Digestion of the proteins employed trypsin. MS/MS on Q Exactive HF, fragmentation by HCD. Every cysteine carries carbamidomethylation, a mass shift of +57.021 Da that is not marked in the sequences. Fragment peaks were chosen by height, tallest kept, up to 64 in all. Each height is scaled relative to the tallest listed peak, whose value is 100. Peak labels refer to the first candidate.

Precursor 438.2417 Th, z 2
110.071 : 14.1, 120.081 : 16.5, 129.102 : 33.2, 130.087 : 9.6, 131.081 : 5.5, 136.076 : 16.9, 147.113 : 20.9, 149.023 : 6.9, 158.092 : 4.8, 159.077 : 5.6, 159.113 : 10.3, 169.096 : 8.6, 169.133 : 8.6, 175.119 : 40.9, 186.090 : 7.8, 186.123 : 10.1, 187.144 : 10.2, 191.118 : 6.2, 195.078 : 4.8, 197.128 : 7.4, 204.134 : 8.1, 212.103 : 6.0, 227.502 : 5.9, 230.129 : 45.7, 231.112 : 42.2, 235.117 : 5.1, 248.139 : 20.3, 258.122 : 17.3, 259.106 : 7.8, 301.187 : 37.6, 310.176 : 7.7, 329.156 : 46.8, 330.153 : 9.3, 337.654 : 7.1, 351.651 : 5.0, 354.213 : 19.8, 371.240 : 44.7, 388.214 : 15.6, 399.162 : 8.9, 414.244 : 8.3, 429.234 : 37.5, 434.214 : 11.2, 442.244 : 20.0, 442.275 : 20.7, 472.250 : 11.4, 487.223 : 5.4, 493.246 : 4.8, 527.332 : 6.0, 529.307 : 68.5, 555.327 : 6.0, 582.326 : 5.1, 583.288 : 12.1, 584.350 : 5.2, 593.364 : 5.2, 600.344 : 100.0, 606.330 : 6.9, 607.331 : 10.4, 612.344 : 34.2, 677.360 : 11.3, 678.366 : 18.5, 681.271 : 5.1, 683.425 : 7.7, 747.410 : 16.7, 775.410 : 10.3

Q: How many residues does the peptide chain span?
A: It has 8 residues.

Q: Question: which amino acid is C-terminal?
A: The residue is arginine (R).

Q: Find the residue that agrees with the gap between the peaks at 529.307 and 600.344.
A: The spacing comes out at 71.037. That corresponds to alanine (A), residue mass 71.037.

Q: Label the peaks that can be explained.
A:
m/z 175.119: y1 +R
m/z 371.240: y3 +PV
m/z 442.275: y4 +A
m/z 529.307: y5 +S
m/z 600.344: y6 +A
m/z 747.410: y7 +F
m/z 158.092: y1-17
m/z 354.213: y3-17
m/z 582.326: y6-18
m/z 258.122: b2-18
m/z 259.106: b2-17
m/z 329.156: b3-18
m/z 487.223: b5-18
m/z 248.139: a2
m/z 429.234: p-18^2
m/z 131.081: AS-28 internal
m/z 159.077: AS internal
m/z 169.096: AP internal
m/z 169.133: PV-28 internal
m/z 197.128: PV internal
m/z 120.081: Imm-F

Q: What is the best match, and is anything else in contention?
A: QFASAPVR
Reliability: 0.99

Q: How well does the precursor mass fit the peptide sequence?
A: The deviation from the calculated m/z of 438.2403 is +3.1 ppm.